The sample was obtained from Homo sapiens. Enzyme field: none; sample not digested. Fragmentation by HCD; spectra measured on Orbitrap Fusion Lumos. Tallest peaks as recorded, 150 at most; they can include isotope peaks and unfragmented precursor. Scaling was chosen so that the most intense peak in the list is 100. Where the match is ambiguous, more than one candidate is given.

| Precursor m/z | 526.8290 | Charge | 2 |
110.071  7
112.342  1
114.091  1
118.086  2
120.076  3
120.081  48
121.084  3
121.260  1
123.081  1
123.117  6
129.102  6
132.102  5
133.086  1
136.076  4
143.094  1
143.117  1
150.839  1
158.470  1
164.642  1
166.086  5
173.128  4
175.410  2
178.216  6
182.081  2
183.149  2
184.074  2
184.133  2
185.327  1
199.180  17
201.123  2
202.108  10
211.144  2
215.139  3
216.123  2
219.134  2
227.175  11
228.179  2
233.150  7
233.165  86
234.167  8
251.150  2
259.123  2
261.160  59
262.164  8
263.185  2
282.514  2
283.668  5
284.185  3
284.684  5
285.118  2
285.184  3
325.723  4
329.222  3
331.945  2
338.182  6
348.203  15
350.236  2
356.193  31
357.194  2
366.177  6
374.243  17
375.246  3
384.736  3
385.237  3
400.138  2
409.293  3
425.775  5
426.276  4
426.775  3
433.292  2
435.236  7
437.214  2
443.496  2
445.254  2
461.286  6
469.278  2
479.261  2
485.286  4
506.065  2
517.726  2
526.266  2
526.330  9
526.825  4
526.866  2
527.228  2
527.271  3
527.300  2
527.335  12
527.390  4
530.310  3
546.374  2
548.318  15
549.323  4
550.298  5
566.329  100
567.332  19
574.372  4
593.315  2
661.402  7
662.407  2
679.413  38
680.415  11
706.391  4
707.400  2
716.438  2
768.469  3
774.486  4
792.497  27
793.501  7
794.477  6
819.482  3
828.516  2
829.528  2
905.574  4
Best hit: FLIIPLHSL
Conf.: 0.99
Modifications: none
Molecular formula: C53H85N11O11
Calculated monoisotopic mass: 1051.6430 Da
Error: +0.4 ppm
Intensity explained: 72%
Organism: Homo sapiens
Observed mass: 1051.643 Da
Residues whose order the peaks leave open: none
Fragment assignments: 110.071 is imm H; 114.091 is y1-H2O; 120.081 is imm F; 121.084 is imm F isotope; 132.102 is y1; 183.149 is int(IP-CO); 199.180 is int(LI-CO); 201.123 is y2-H2O; 211.144 is int(IP); 219.134 is y2; 227.175 is int(LI); 228.179 is int(LI) isotope; 233.165 is a2; 234.167 is a2 isotope; 251.150 is int(LH); 261.160 is b2; 262.164 is b2 isotope; 283.668 is y5 2+; 338.182 is y3-H2O; 348.203 is int(PLH); 356.193 is y3; 357.194 is y3 isotope; 374.243 is b3; 375.246 is b3 isotope; 435.236 is int(PLHS); 461.286 is b8 2+; 469.278 is y4; 526.825 is precursor 2+; 548.318 is y5-H2O; 549.323 is y5-H2O isotope; 566.329 is y5; 567.332 is y5 isotope; 661.402 is y6-H2O; 662.407 is y6-H2O isotope; 679.413 is y6; 680.415 is y6 isotope; 774.486 is y7-H2O; 792.497 is y7; 793.501 is y7 isotope; 905.574 is y8